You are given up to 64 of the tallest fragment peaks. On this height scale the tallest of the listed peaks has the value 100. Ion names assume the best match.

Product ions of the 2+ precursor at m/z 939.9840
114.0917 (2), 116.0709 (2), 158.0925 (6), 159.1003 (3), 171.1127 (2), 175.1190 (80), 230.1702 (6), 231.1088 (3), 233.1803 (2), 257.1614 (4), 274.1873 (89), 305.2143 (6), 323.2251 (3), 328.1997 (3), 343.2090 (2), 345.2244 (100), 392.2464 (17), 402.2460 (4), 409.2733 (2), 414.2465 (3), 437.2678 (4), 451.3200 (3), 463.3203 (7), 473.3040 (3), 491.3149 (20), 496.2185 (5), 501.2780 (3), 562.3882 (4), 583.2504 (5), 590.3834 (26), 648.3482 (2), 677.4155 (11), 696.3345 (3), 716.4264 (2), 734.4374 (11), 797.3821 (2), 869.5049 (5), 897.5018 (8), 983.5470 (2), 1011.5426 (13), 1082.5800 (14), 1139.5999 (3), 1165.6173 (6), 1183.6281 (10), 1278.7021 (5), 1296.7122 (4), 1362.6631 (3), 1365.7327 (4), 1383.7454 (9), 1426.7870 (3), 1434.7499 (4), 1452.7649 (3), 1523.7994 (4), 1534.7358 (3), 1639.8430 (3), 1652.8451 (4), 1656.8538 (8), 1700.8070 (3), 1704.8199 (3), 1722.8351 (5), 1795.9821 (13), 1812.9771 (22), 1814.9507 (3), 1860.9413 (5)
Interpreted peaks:
ion	m/z
y1	175.1190
y2	274.1873
y3	345.2244
y4	496.2185
y5	583.2504
y6	696.3345
y7	797.3821
b1	392.2464
b2	491.3149
b3	590.3834
b4	677.4155
b5	734.4374
b6	897.5018
b7	1011.5426
b8	1082.5800
b9	1183.6281
b10	1296.7122
b11	1383.7454
b12	1534.7358
y1-NH3	158.0925
y2-NH3	257.1614
y3-NH3	328.1997
b2-H2O	473.3040
b5-H2O	716.4264
b9-H2O	1165.6173
b10-H2O	1278.7021
b11-H2O	1365.7327
a2	463.3203
a3	562.3882
a6	869.5049
a7	983.5470
internal AV	171.1127
cleaved tag	305.2143
Ranking:
* (+304.21)-SVVSGYNATLSC(+47.98)AVR (90%)
PTMs: a TMTpro tag on the N-terminus and trioxidation on C12 | Molecular formula: C72[13C]7H132N20[15N]2O28S | Precursor mass error: +3.0 ppm | Explained intensity: 78% | Backbone bonds with an ion: 14 of 14 | Source protein: Myosin-binding protein C, cardiac-type (LOC103059827, A0A9F2QZM3) | Organism: Python bivittatus | Precursor neutral mass: 1877.953 Da

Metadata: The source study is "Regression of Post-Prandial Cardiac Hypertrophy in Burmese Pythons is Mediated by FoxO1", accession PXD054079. In terms of species, the sample is from Python bivittatus. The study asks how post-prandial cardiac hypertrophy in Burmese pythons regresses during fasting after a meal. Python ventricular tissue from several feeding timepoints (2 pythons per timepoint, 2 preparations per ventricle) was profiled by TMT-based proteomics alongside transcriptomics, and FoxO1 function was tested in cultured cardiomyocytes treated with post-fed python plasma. Ventricle lysed in SDS buffer, reduced/alkylated, SP3 digestion with Lys-C/trypsin, TMTpro 16-plex labelling, high-pH reversed-phase fractionation into 12 fractions, nano C18 LC on Q Exactive HF-X, HCD MS2 data-dependent top-15. Conditions of this sample: material: heart ventricle tissue; mixed: pooled feeding timepoints (TMT multiplex). The digest was prepared with trypsin. The instrument in this experiment was Q Exactive HF-X. Processing: isotope clusters collapsed and converted to charge 1; other peaks left as measured.